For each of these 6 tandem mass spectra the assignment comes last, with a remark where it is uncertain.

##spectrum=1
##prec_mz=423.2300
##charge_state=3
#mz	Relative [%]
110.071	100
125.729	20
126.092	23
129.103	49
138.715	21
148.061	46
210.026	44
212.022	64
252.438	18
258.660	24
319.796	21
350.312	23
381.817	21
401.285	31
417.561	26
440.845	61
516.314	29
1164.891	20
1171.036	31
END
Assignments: none made
Best candidate: not identified

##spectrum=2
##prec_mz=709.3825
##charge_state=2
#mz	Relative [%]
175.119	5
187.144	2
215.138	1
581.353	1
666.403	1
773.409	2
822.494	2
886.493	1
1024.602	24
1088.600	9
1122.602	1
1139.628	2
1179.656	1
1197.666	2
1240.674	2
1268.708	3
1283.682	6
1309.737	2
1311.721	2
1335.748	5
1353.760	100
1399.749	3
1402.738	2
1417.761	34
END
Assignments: {"y1": 175.119, "y9": 1088.600, "b2": 215.138, "y6-17": 773.409, "y7-17": 886.493, "y9-64": 1024.602, "y10-64": 1139.628, "y11-64": 1240.674, "b11-64": 1179.656, "a2": 187.144, "prec": 1417.761}
Best candidate: LTDGQIQAM(+15.99)LRR, good
Peptide ends: one end was not made by the enzyme

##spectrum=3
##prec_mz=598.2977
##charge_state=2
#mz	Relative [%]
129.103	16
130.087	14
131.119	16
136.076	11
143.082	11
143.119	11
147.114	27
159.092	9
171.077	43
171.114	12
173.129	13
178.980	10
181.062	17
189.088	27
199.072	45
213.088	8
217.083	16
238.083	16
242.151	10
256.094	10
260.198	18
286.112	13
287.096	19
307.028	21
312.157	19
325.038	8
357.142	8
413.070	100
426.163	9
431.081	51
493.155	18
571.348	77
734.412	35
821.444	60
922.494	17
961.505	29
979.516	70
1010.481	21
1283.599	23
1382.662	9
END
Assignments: none made
Best candidate: none found

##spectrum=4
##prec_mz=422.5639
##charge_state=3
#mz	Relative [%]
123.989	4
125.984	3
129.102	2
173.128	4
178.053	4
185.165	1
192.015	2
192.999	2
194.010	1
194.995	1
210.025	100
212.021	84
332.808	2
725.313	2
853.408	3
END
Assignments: {"y6": 725.313, "y7": 853.408, "y1-18": 129.102, "a2": 173.128}
Best candidate: SILVKDTQAM(+31.99)K, speculative

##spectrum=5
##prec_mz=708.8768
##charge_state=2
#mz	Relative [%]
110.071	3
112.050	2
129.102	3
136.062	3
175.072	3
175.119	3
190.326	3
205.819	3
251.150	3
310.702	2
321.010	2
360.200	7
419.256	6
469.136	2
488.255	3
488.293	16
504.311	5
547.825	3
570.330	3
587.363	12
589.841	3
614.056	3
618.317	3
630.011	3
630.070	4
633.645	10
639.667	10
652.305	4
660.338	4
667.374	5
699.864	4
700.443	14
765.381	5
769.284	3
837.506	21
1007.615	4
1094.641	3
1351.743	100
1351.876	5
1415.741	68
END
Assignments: {"y1": 175.119, "y3": 360.200, "y4": 488.293, "y5": 587.363, "y6": 700.443, "y7": 837.506, "y7^2": 419.256, "y9": 1007.615, "y9^2": 504.311, "y10": 1094.641, "y10^2": 547.825, "b2": 175.072, "b7-64": 652.305, "prec-17^2": 699.864, "prec": 1415.741, "immonium H": 110.071}
Best candidate: SSM(+15.99)SGLHLVKQGR as its M+1 isotope, firm

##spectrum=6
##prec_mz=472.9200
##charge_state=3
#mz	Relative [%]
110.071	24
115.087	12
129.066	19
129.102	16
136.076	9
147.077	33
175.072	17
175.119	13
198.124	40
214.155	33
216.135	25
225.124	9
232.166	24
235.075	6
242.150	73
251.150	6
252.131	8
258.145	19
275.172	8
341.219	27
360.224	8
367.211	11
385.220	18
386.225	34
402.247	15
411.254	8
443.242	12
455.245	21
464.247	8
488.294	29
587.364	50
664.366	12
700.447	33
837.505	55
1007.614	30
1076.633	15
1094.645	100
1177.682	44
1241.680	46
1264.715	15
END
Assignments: {"y1": 175.119, "y4": 488.294, "y5": 587.364, "y6": 700.447, "y7": 837.505, "y9": 1007.614, "y10": 1094.645, "y11": 1241.680, "b2": 175.072, "y10-18": 1076.633, "y11-64": 1177.682, "y12-64": 1264.715, "a2": 147.077, "internal SM(+15.99)": 235.075, "internal LH": 251.150, "internal SGL": 258.145, "immonium H": 110.071}
Best candidate: SSM(+15.99)SGLHLVKQGR as its M+1 isotope, firm

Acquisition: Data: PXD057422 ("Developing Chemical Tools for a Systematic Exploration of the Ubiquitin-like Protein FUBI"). Sample source (organism): Homo sapiens. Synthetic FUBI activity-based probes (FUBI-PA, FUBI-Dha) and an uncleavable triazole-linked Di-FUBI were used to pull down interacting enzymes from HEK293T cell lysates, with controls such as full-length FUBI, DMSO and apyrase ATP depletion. Protein digestion was performed with trypsin. The mass spectrometer used for acquisition was Orbitrap Exploris 480. Processing: isotope clusters collapsed and converted to charge 1; other peaks left as measured.